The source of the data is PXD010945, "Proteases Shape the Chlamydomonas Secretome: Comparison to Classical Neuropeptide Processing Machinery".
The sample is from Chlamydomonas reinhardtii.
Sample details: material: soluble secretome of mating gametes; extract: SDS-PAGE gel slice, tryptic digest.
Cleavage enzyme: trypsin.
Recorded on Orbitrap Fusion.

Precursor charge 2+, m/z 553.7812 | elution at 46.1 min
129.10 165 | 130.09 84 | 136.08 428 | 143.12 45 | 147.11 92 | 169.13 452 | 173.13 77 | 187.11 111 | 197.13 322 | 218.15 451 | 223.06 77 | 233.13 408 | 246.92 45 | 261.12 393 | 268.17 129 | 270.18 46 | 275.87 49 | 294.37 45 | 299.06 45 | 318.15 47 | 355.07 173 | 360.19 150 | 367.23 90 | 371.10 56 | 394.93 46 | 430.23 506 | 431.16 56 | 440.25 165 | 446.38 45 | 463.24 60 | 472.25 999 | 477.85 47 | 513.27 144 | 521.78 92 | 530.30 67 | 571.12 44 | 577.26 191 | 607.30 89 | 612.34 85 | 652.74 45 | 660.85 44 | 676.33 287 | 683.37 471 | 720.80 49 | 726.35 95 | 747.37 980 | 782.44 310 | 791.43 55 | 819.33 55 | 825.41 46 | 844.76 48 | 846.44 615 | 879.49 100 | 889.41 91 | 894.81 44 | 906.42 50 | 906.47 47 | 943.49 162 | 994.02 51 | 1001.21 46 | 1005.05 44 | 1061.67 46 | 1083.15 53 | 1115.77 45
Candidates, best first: {"YPVAVM[Oxidation]PDAK": "near certain, 99%"}
Molecular formula: C50H79N11O15S | Theoretical neutral mass: 1105.5478 Da | Matched intensity: 83% | Bonds covered: 8 of 9 | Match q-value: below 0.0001 | From protein: pyruvate decarboxylase (CHLRE_03g165700v5, A0A2K3DWR0) | Location: 247-256 | Precursor neutral mass: 1105.548 Da
Matched peaks: {"y1": 147.11, "y2": 218.15, "y4": 430.23, "y5": 577.26, "y6": 676.33, "y7": 747.37, "y8": 846.44, "y9": 943.49, "y9^2+": 472.25, "b2": 261.12, "b3": 360.19, "b5": 530.30, "b8": 889.41, "y1-18": 129.10, "y1-17": 130.09, "y5-64": 513.27, "y6-64": 612.34, "y7-64": 683.37, "y8-64": 782.44, "y9-64": 879.49, "y9-64^2+": 440.25, "y9-18^2+": 463.24, "b8-64": 825.41, "a2": 233.13, "p-64^2+": 521.78, "int. PV-28": 169.13, "int. PV": 197.13, "int. PVA": 268.17, "int. VAV": 270.18, "int. AVM[Oxidation]": 318.15, "int. PVAV": 367.23, "int. M[Oxidation]PDA": 431.16, "Imm-Y": 136.08}